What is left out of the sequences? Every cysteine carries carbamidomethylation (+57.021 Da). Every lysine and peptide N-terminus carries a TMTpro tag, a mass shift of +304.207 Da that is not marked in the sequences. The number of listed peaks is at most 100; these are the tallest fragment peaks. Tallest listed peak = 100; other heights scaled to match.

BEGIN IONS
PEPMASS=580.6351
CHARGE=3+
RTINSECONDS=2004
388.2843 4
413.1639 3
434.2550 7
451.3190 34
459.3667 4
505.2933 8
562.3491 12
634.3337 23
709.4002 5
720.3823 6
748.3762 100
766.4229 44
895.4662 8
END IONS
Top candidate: EAENPEGEEK (confidence 99%)
PTMs: only the fixed ones; Error: -2.1 ppm; Intensity explained: 97%; Bond coverage: 8 of 9; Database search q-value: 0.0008; Protein match: Hepatoma-derived growth factor (HDGF, P51858); Taxon: Homo sapiens; Precursor neutral mass: 1738.883 Da; Stretches of unproven order: none
Ions assigned:
| m/z | ion |
|---|---|
| 413.1639 | internal PEGE |
| 434.2550 | b1 |
| 451.3190 | y1 |
| 505.2933 | b2 |
| 562.3491 | y2-H2O |
| 634.3337 | b3 |
| 709.4002 | y3 |
| 720.3823 | a4 |
| 748.3762 | b4 |
| 766.4229 | y4 |
| 895.4662 | y5 |

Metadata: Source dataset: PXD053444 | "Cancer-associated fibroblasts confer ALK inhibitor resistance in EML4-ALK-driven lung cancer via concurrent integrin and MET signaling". Material from Homo sapiens was analysed. Sample conditions: run type: fraction series; extract: whole proteome (no phospho-enrichment); tmt channels: vehicle (DMSO) or ALK inhibitor (AL1), monoculture or coculture with fibroblasts, 4 replicates each; fraction: 19. Digestion protease: trypsin. Mass spectrometer used: Q Exactive.